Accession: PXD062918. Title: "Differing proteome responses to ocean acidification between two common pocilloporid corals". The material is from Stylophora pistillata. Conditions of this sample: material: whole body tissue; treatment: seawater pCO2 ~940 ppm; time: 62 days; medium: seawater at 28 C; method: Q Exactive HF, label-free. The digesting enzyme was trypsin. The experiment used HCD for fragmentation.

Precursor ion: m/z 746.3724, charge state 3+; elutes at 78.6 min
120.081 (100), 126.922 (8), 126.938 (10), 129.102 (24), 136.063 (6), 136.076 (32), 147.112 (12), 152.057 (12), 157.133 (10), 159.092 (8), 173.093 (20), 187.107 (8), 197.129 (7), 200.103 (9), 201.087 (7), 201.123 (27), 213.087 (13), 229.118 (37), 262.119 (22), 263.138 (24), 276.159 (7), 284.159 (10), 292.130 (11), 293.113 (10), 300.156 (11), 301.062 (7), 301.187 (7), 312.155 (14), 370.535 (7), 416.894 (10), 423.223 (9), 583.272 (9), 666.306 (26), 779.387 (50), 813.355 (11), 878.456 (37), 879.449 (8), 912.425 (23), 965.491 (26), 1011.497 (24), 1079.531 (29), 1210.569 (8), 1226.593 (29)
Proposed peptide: IDAAETPDVVFNSVLNEFEK
Certainty: very high
Alternatives: none
PTMs: none
Theoretical neutral mass: 2236.0899 Da
Cleavages seen: 13 of 19
Protein: Adenylate kinase (ak2, A0A2B4RS52)
Precursor neutral mass: 2236.095 Da
Order not shown by the fragments: I1-D2, A4-D8, N16-E17
Peak assignments:
147.112,y(1)
276.159,y(2)
423.223,y(3)
666.306,y(5)
779.387,y(6)
878.456,y(7)
965.491,y(8)
1079.531,y(9)
1226.593,y(10)
229.118,b(2)
300.156,b(3)
813.355,b(8)
912.425,b(9)
1011.497,b(10)
129.102,y(1)-H2O
583.272,b(6)-H2O
201.123,a(2)
173.093,internal AE-CO
187.107,internal SV
201.087,internal AE
213.087,internal PD
262.119,internal FN
312.155,internal PDV
120.081,Imm-F